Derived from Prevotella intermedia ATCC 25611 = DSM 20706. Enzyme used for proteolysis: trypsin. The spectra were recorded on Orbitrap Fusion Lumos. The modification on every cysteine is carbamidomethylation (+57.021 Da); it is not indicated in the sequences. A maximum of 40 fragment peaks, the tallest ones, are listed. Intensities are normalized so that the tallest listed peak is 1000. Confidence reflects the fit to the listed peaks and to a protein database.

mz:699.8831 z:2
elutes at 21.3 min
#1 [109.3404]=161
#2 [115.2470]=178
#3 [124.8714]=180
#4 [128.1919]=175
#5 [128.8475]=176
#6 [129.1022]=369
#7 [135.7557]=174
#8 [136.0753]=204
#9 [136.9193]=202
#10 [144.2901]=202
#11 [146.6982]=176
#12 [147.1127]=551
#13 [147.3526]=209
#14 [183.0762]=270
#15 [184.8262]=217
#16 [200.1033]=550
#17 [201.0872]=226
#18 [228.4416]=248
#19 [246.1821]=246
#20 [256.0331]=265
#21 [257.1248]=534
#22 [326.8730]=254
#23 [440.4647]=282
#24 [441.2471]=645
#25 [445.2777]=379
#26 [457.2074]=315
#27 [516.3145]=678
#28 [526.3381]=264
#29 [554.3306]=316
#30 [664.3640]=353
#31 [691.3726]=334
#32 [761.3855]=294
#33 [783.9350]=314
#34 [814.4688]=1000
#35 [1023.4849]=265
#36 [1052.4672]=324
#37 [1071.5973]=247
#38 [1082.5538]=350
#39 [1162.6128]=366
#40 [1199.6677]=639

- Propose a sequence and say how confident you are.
  AQGAEKPIDTAAVK
Conf.: 0.99
Other candidates: none

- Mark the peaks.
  {"y8": 814.4688, "y12": 1199.6677, "y1": 147.1127, "b2": 200.1033, "b3": 257.1248, "y1-H2O": 129.1022, "y13^2+": 664.3640, "b11": 1082.5538, "prec-NH3^2+": 691.3726, "b5": 457.2074, "b2-NH3": 183.0762, "y10": 1071.5973, "y2": 246.1821, "AE internal": 201.0872}

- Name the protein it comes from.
  DNA mismatch repair protein MutS (CTM58_05170, A0A2M8TUD4), residues 189 to 202; the same sequence is also encoded elsewhere (other genes: 12).